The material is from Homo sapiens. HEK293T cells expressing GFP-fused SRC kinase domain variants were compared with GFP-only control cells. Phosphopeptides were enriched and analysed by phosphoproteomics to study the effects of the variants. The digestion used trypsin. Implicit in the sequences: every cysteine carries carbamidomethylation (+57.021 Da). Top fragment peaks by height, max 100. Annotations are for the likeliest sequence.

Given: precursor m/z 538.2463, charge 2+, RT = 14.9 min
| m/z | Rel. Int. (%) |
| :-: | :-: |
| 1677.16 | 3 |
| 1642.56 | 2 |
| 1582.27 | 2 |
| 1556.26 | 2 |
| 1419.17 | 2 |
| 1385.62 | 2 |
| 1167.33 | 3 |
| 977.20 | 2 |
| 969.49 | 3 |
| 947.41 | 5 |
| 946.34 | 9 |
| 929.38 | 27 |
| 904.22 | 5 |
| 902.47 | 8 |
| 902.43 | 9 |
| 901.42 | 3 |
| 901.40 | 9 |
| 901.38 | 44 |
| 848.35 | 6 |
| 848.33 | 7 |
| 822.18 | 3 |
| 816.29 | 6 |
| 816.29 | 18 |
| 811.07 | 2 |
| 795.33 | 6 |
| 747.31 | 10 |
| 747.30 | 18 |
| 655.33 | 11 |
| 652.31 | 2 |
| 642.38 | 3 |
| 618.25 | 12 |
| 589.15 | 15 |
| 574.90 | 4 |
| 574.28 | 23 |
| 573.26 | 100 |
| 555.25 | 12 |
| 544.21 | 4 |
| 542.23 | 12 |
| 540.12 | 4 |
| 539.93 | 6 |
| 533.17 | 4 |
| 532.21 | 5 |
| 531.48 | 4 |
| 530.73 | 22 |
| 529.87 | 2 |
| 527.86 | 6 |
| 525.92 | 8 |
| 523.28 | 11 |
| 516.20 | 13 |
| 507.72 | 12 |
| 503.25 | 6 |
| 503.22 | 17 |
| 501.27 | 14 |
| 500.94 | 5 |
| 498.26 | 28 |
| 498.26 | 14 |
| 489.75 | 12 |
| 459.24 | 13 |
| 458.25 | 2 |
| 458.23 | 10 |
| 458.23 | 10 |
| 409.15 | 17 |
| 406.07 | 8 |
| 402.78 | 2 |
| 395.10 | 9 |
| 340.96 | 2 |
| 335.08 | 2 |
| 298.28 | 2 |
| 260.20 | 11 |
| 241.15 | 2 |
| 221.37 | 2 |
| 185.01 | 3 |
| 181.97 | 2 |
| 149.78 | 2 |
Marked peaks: 573.26 (b5+) | 901.38 (a7+) | 929.38 (b7+) | 747.30 (y5+) | 503.22 (y3+) | 589.15 (int. TEDY[+79.9663]) | 555.25 (b5-H2O+) | 618.25 (y4+) | 260.20 (y2+) | 458.23 (b4+) | 816.29 (b6+) | 848.35 (y6+)
Top candidate: ARTEDY[+79.9663]LK
Conf.: very strong, 99%
Lower-ranked matches: nothing close
Mods: phosphorylation on Y6
Monoisotopic mass: 1074.4747 Da
Mass error: +3.1 ppm
Bond coverage: 6 of 7
Protein: Myocardin-related transcription factor A (MRTFA, Q969V6)
Taxon: Homo sapiens
Neutral mass: 1074.478 Da
Residues whose order the peaks leave open: A1-R2